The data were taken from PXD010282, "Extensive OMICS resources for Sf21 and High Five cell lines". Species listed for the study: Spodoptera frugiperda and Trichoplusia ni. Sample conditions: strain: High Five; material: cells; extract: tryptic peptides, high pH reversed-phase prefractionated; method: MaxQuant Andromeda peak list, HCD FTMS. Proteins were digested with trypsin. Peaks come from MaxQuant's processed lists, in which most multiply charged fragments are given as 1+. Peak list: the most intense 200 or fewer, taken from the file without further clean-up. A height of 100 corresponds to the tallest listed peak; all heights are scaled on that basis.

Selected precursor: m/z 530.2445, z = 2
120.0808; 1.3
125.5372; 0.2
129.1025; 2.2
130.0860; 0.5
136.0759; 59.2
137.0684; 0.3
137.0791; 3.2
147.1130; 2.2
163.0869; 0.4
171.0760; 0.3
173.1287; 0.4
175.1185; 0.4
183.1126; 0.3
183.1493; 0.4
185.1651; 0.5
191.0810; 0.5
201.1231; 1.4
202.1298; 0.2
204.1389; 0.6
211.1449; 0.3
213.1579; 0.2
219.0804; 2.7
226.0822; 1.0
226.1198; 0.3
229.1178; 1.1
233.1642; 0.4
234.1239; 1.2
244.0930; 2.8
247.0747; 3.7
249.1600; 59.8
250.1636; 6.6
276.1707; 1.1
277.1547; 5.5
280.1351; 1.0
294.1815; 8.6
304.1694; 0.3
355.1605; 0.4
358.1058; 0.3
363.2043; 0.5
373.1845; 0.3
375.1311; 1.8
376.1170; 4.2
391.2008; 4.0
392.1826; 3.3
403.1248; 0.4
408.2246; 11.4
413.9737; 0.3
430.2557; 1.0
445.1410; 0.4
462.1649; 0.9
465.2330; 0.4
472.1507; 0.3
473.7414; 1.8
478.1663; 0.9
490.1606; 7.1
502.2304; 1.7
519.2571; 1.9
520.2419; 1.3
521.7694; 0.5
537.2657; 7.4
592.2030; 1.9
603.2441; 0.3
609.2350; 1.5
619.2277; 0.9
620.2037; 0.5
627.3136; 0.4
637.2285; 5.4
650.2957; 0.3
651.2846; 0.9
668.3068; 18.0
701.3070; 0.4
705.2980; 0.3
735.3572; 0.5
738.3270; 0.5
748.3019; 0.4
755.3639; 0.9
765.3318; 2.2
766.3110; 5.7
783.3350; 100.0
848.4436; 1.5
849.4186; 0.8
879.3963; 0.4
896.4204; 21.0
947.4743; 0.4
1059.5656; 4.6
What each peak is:
y1 147.1130
y2 294.1815
y3 408.2246
y4 537.2657
y5 668.3068
y6 783.3350
y7 896.4204
b2 277.1547
b3 392.1826
b6 766.3110
y1-H2O 129.1025
y1-NH3 130.0860
y2-H2O 276.1707
y3-NH3 391.2008
y4-H2O 519.2571
y4-NH3 520.2419
y5-H2O 650.2957
y5-NH3 651.2846
y6-H2O 765.3318
y7-NH3 879.3963
b6-H2O 748.3019
a2 249.1600
int ID-CO 201.1231
int DM-CO 219.0804
int EN-H2O 226.0822
int ID 229.1178
int EN 244.0930
int DM 247.0747
int DME-H2O 358.1058
int MEN 375.1311
int DME 376.1170
int DMEN 490.1606
immonium F 120.0808
immonium Y 136.0759
immonium Y+i 137.0791
a2+i 250.1636
Assignment: YIDMENFK (0.99)
Error: +0.2 ppm | Share of listed intensity explained: 90% | Cleavages seen: 7 of 7 | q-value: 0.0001 | Observed mass: 1058.474 Da